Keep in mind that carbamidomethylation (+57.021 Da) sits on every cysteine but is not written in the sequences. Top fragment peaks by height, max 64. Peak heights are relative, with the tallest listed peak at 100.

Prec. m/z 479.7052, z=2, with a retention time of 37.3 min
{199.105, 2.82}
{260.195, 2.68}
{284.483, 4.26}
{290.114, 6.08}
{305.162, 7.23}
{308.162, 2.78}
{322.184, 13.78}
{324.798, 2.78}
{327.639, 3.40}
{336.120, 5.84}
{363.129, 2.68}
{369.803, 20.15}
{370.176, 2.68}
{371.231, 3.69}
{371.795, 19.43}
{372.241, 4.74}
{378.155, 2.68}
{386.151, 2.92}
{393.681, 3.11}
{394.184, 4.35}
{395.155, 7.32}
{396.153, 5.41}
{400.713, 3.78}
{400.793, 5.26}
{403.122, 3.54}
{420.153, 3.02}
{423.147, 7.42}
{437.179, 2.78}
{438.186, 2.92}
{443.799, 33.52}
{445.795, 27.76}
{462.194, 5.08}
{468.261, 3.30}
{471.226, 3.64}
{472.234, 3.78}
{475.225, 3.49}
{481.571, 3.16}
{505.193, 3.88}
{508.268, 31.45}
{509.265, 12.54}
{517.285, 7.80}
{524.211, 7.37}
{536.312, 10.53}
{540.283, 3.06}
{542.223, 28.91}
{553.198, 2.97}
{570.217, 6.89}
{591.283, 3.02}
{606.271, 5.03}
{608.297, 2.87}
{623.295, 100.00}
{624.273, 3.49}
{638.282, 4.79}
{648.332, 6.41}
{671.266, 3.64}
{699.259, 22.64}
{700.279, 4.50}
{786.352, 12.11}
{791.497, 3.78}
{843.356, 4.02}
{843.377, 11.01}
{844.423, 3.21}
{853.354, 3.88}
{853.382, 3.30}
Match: DGYDWFR
Match confidence: 0.99
Next best: none
Mods: none
Elemental formula: C45H55N11O13
Calculated monoisotopic mass: 957.3981 Da
Precursor mass error: -2.3 ppm
Matched intensity: 34%
Backbone bonds with an ion: 5 of 6
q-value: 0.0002
From protein: Lipoprotein (CCNA_01344, A0A0H3C7V0)
Organism: Caulobacter vibrioides
Residues whose order the peaks leave open: F6-R7
Annotation:
{199.105, 2.82} (?)
{260.195, 2.68} (?)
{284.483, 4.26} (?)
{290.114, 6.08} (?)
{305.162, 7.23} (y2-NH3+)
{308.162, 2.78} (?)
{322.184, 13.78} (y2+)
{324.798, 2.78} (?)
{327.639, 3.40} (?)
{336.120, 5.84} (b3+)
{363.129, 2.68} (?)
{369.803, 20.15} (?)
{370.176, 2.68} (?)
{371.231, 3.69} (?)
{371.795, 19.43} (?)
{372.241, 4.74} (?)
{378.155, 2.68} (?)
{386.151, 2.92} (?)
{393.681, 3.11} (y5++)
{394.184, 4.35} (?)
{395.155, 7.32} (?)
{396.153, 5.41} (?)
{400.713, 3.78} (?)
{400.793, 5.26} (?)
{403.122, 3.54} (?)
{420.153, 3.02} (?)
{423.147, 7.42} (?)
{437.179, 2.78} (?)
{438.186, 2.92} (?)
{443.799, 33.52} (?)
{445.795, 27.76} (?)
{462.194, 5.08} (?)
{468.261, 3.30} (?)
{471.226, 3.64} (?)
{472.234, 3.78} (?)
{475.225, 3.49} (?)
{481.571, 3.16} (?)
{505.193, 3.88} (?)
{508.268, 31.45} (y3+)
{509.265, 12.54} (?)
{517.285, 7.80} (?)
{524.211, 7.37} (?)
{536.312, 10.53} (?)
{540.283, 3.06} (?)
{542.223, 28.91} (?)
{553.198, 2.97} (?)
{570.217, 6.89} (?)
{591.283, 3.02} (?)
{606.271, 5.03} (y4-NH3+)
{608.297, 2.87} (?)
{623.295, 100.00} (y4+)
{624.273, 3.49} (?)
{638.282, 4.79} (?)
{648.332, 6.41} (?)
{671.266, 3.64} (?)
{699.259, 22.64} (?)
{700.279, 4.50} (?)
{786.352, 12.11} (y5+)
{791.497, 3.78} (?)
{843.356, 4.02} (?)
{843.377, 11.01} (y6+)
{844.423, 3.21} (?)
{853.354, 3.88} (?)
{853.382, 3.30} (?)

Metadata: The biological material was derived from Caulobacter vibrioides NA1000. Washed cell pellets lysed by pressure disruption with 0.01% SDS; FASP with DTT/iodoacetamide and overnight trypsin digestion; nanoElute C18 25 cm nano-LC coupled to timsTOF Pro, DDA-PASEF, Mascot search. enzyme=trypsin. The instrument used was timsTOF Pro.